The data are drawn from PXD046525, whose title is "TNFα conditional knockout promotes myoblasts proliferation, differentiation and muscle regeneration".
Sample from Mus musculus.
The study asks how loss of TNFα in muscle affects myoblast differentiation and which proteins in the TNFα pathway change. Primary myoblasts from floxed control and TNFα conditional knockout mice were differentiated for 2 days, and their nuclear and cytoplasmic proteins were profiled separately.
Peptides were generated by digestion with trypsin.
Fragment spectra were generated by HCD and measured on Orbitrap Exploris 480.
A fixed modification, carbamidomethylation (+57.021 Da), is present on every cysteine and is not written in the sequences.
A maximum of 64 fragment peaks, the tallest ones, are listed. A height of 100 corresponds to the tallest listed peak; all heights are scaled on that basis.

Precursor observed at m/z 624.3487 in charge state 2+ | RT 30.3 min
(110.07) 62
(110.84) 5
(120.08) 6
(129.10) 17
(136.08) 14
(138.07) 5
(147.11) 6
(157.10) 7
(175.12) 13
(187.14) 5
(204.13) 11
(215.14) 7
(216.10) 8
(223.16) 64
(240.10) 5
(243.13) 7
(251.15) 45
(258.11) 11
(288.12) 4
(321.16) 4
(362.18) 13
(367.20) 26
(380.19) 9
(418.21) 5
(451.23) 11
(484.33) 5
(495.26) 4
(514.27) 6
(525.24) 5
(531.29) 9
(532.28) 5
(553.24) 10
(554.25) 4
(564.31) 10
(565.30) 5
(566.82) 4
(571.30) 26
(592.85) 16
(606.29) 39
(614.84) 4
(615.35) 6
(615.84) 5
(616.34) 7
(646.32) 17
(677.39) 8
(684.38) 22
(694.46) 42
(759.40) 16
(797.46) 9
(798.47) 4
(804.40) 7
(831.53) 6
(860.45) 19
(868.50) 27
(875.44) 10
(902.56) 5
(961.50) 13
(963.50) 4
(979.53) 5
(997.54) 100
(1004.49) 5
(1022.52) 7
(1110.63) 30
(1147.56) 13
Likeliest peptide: HIEALLGGPQGR (confidence 0.99)
Modified residues: none
Chemical formula: C54H90N18O16
Monoisotopic mass: 1246.6782 Da
Precursor mass error: +3.7 ppm
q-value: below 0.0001
Protein match: Cysteine--tRNA ligase, cytoplasmic (Cars1, Q9ER72)
Residues: 72-83
Species: Mus musculus
Residues the ladder does not order: G8-G11
Annotation: 175.12 is y(1) | 514.27 is y(5) | 571.30 is y(6) | 684.38 is y(7) | 797.46 is y(8) | 868.50 is y(9) | 997.54 is y(10) | 1110.63 is y(11) | 251.15 is b(2) | 380.19 is b(3) | 451.23 is b(4) | 564.31 is b(5) | 677.39 is b(6) | 979.53 is y(10)-H2O | 362.18 is b(3)-H2O | 223.16 is a(2) | 615.35 is p-H2O++ | 615.84 is p-NH3++ | 215.14 is int IE-CO | 243.13 is int IE | 110.07 is imm(H) | 616.34 is p-NH3++ M+1
Probably mixed in: VGETTIDLENR [z=2] - 157.10 is b(2) | 418.21 is y(3) | 531.29 is y(4) | 646.32 is y(5) | 759.40 is y(6) | 860.45 is y(7) | 961.50 is y(8) | 1147.56 is y(10)